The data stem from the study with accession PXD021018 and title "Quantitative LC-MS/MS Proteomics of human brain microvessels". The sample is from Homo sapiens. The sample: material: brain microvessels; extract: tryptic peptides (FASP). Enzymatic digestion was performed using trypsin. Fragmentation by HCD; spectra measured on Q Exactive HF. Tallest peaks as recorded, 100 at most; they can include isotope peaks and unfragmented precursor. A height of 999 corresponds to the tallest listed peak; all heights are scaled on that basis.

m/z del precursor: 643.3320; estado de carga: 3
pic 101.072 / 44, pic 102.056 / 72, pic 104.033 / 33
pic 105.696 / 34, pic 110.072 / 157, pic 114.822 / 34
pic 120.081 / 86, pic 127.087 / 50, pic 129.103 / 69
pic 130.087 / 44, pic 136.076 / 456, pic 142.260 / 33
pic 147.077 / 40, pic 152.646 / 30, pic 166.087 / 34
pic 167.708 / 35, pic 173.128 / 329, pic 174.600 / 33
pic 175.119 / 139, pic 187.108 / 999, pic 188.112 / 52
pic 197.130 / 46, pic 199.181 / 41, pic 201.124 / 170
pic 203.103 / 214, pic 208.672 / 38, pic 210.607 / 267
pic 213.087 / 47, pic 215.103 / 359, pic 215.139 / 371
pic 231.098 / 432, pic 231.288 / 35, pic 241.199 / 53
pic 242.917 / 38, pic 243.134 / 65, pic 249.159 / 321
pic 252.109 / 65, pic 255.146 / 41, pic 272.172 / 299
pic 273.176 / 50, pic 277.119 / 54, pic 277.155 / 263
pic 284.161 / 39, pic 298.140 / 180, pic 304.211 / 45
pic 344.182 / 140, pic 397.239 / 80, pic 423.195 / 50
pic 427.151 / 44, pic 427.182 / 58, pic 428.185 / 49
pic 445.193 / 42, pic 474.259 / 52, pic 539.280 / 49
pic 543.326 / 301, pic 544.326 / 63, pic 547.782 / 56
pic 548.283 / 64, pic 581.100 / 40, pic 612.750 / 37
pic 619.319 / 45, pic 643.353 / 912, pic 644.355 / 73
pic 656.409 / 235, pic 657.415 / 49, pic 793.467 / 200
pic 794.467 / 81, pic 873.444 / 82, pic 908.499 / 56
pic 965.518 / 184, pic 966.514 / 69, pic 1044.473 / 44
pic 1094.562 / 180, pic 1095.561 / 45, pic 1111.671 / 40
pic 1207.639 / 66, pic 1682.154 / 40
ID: DVTELYLEGN(+0.98)HLTAVPR (prob. 99%)
Molecular formula: C85H134N22O29
Monoisotopic mass: 1926.9687 Da
Share of listed intensity explained: 72%
Bonds covered: 11 of 16
Protein: Slit homolog 3 protein (SLIT3, O75094)
Neutral mass: 1926.974 Da
Order not fixed by the main ion series: D1-V2, T3-E4, L5-Y6, T13-V15
Peak annotations:
imm E	102.06
imm H	110.07
imm Y	136.08
internal VT-CO	173.13
y1	175.12
a2	187.11
a2 13C	188.11
internal VP	197.13
internal VT	201.12
internal TE-CO	203.10
internal TE-H2O	213.09
b2	215.10
internal LT	215.14
internal TE	231.10
internal EL	243.13
internal LY-CO	249.16
y2-NH3	255.15
y2	272.17
y2 13C	273.18
internal LY	277.16
b3-H2O	298.14
internal TEL	344.18
y7²⁺	397.24
b4-H2O	427.18
b4	445.19
y9-H2O²⁺	474.26
y5	543.33
y5 13C	544.33
y10²⁺	547.78
y10²⁺ 13C	548.28
y6	656.41
y6 13C	657.42
y7	793.47
y7 13C	794.47
y8	908.50
y9	965.52
y9 13C	966.51
y10	1094.56
y10 13C	1095.56
y11	1207.64